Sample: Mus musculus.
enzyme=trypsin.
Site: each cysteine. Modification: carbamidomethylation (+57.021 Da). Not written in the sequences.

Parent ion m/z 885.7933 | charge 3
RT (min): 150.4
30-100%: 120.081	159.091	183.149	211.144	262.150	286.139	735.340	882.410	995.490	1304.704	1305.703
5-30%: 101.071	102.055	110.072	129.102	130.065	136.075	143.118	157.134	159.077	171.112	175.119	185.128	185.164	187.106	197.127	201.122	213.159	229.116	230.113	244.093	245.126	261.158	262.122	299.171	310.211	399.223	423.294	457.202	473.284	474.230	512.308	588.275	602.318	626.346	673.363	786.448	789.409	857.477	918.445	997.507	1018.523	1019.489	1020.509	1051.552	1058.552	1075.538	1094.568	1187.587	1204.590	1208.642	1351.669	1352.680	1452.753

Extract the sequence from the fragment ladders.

The uncharged mass of the precursor at m/z 885.7933 (3+) is 2654.358 Da.

y series, reading in from the C-terminus, initial value water plus a proton (19.018):
y1 175.119: +156.101 = R
y2 262.150: +87.031 = S
y4 474.230: +212.080 = a gap, perhaps D + P
y5 588.275: +114.045 = N
y6 735.340: +147.065 = F
y7 882.410: +147.070 = F
y8 995.490: +113.080 = L/I
y9 1094.568: +99.078 = V
y11 1304.704: +210.136 = a gap, perhaps L/I + P
Final y -> MH+: 1350.66 = a gap (residues unknown)

Here is the b series, read from the N-terminus and starting from a proton (1.007):
b2 171.112: +170.105 = a gap, perhaps A + V, or G + L/I
b3 286.139: +115.027 = D
b4 399.223: +113.084 = L/I
b5 512.308: +113.085 = L/I
b6 626.346: +114.038 = N
b7 789.409: +163.063 = Y
b9 1018.523: +229.114 = a gap, perhaps Q + T
b10 1204.590: +186.067 = W
b11 1351.669: +147.079 = F

What the steps support is <gap 170.105>DLLNY<gap 229.114>WF<gap 210.136>VLFFN<gap 212.080>SR; they leave the rest open. L is written for L/I.

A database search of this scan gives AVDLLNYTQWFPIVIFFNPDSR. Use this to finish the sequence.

The gap of 170.105 is AV, calculated 170.106.
The gap of 229.114 is TQ, calculated 229.106.
The gap of 210.136 is PI, calculated 210.137.
The gap of 212.080 is PD, calculated 212.080.
Calculated mass 2654.353 Da; observed 2654.358 Da.

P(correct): 99%
Fragment ions: 120.081 imm F; 882.410 y7; 1305.703 y11 isotope; 735.340 y6; 159.091 imm W; 995.490 y8; 211.144 PI internal; 262.150 y2; 1304.704 y11; 183.149 PI-CO internal; 286.139 b3; 1094.568 y9; 310.211 PIV internal; 136.075 imm Y; 588.275 y5; 143.118 a2; 175.119 y1; 474.230 y4; 399.223 b4; 171.112 b2; 101.071 imm Q; 185.164 IV-CO internal; 1204.590 b10; 213.159 IV internal; 1352.680 b11 isotope; 1018.523 b9; 201.122 DL-CO internal; 423.294 PIVI internal; 245.126 y2-NH3; 261.158 IF internal; 1351.669 b11; 457.202 y4-NH3; 789.409 b7; 229.116 DL internal; 512.308 b5; 1187.587 b10-NH3; 626.346 b6; 230.113 TQ internal